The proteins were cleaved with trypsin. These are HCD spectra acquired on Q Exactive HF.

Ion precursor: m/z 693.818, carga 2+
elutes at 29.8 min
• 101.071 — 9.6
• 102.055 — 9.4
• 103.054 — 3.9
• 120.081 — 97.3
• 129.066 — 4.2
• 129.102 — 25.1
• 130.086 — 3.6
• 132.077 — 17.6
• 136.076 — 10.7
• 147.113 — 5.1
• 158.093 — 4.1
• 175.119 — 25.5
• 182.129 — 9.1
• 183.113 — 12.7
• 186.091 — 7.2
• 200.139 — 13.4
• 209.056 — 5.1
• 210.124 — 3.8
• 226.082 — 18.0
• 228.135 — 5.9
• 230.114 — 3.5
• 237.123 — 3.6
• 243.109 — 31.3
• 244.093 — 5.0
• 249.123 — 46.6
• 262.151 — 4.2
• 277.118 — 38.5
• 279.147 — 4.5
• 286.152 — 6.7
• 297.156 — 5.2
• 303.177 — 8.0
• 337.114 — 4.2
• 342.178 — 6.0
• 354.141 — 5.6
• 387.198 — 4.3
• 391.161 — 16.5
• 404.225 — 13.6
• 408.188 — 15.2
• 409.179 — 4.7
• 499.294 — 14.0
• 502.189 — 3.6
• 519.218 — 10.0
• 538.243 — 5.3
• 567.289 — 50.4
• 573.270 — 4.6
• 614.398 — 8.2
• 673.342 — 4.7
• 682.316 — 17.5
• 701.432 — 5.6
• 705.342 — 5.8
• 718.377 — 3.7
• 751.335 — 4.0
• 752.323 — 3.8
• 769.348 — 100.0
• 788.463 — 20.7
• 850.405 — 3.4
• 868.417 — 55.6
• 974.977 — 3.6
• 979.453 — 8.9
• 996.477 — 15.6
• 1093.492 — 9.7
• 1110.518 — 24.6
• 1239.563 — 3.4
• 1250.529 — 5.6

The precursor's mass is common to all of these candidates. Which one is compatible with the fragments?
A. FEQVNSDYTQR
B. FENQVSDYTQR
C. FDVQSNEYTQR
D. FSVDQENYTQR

Best fit: B
b and y ions matched to peaks: 9 for A, 13 for B, 5 for C and 5 for D.

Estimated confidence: confident
Peak annotations: 769.348 y6 | 120.081 F immonium | 868.417 y7 | 567.289 y4 | 249.123 a2 | 277.118 b2 | 243.109 int(NQ) | 175.119 y1 | 1110.518 y9 | 226.082 int(EN-H2O) | 682.316 y5 | 391.161 b3 | 996.477 y8 | 404.225 y3 | 200.139 int(QV-CO) | 136.076 Y immonium | 519.218 b4 | 1093.492 y9-NH3 | 101.071 Q immonium | 102.055 E immonium | 979.453 y8-NH3 | 303.177 y2 | 286.152 y2-NH3 | 342.178 int(NQV) | 228.135 int(QV) | 244.093 int(EN) | 387.198 y3-NH3 | 158.093 y1-NH3 | 751.335 y6-H2O | 752.323 y6-NH3 | 502.189 b4-NH3 | 230.114 int(TQ) | 850.405 y7-H2O | 1239.563 y10